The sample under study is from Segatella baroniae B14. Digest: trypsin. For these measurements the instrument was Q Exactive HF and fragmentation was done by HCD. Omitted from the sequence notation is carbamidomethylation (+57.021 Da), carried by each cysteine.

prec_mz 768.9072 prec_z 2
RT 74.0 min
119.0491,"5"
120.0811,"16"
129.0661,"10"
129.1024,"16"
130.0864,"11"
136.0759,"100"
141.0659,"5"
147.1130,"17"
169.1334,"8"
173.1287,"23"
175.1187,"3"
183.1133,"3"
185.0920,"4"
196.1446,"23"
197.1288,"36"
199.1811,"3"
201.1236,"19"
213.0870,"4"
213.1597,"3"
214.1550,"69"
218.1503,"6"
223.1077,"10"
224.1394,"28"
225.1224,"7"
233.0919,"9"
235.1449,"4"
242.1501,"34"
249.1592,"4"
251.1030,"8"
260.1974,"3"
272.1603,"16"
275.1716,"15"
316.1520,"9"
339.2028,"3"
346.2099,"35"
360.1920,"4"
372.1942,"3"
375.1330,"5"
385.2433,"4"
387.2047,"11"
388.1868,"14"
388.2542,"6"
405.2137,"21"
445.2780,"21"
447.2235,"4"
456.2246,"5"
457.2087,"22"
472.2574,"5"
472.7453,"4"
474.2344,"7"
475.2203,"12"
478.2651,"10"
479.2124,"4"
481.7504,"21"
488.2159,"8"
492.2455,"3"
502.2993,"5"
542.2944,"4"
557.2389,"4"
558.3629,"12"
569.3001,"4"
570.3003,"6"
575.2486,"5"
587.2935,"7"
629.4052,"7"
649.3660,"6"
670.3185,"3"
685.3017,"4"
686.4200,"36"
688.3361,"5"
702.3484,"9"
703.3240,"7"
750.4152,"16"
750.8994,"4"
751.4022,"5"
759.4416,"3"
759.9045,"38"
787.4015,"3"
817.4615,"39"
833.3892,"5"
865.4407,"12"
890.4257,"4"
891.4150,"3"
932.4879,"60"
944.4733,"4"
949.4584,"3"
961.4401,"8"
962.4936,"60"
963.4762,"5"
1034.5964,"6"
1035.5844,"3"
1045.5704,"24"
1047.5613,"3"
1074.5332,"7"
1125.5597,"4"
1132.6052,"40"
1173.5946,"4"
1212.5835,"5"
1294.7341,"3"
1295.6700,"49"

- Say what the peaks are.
  y(1)+ +K = 147.1130, y(2)+ +A = 218.1503, y(3)+ +G = 275.1716, y(4)+ +A = 346.2099, y(5)+ +V = 445.2780, y(6)+ +L = 558.3629, y(7)+ +A = 629.4052, y(8)+ +G = 686.4200, y(9)+ +M = 817.4615, y(10)+ +D = 932.4879, y(11)+ +L = 1045.5704, y(12)+ +S = 1132.6052, y(13)+ +Y = 1295.6700, b(2)+ +QL = 242.1501, b(3)+ +Y = 405.2137, b(4)+ +S = 492.2455, y(1)-H2O+ = 129.1024, y(1)-NH3+ = 130.0864, y(2)-NH3+ = 201.1236, b(2)-H2O+ = 224.1394, b(2)-NH3+ = 225.1224, b(3)-H2O+ = 387.2047, b(3)-NH3+ = 388.1868, b(4)-H2O+ = 474.2344, b(4)-NH3+ = 475.2203, b(6)-H2O+ = 702.3484, b(6)-NH3+ = 703.3240, b(7)-H2O+ = 833.3892, b(9)-H2O+ = 961.4401, b(10)-H2O+ = 1074.5332, b(11)-H2O+ = 1173.5946, a(2)+ = 214.1550, prec-H2O++ = 759.9045, int. GA = 129.0661, int. LV = 213.1597, int. YS-CO = 223.1077, int. YS-H2O = 233.0919, int. YS = 251.1030, int. SLD = 316.1520, int. DMGA = 375.1330, int. YSLD = 479.2124, Y immonium = 136.0759

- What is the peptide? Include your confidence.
  1. QLYSLDMGALVAGAK: 99%